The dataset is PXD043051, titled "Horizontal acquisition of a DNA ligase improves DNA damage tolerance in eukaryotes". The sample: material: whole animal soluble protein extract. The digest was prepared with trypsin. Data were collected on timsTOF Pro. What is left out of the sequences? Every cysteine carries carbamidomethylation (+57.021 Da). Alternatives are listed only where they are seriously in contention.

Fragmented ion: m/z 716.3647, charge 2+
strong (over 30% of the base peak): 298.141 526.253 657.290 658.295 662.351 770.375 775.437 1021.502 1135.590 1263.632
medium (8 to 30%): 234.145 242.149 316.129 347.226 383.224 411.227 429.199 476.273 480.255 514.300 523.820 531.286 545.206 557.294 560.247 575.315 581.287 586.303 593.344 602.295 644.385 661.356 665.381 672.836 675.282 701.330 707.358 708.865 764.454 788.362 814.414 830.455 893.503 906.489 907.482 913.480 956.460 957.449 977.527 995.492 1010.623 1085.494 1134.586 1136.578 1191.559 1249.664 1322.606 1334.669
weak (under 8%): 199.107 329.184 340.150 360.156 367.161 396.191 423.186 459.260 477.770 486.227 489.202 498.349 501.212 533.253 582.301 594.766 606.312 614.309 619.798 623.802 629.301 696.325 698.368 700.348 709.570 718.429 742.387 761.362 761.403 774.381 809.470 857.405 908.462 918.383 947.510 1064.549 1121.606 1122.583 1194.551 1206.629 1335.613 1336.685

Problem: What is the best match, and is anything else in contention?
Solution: PAEIDMIWELSK
Confidence: 0.99

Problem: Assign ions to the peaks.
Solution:
234.145 → y2
298.141 → b3
316.129 → int(WE)
347.226 → y3
411.227 → b4
429.199 → int(AEID)
476.273 → y4
489.202 → int(EIDM)
526.253 → b5
623.802 → y10-NH3(2+)
629.301 → a6
657.290 → b6
662.351 → y5
707.358 → prec-H2O(2+)
742.387 → a7
770.375 → b7
775.437 → y6
906.489 → y7
956.460 → b8
1021.502 → y8
1085.494 → b9
1134.586 → y9
1135.590 → y9+i
1263.632 → y10
1334.669 → y11

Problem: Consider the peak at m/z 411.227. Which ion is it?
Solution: mz=411.227; ion=b4; description=the first 4 residues (PAEI), charge 1+

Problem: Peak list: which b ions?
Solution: b3, b4, b5, b6, b7, b8 and b9.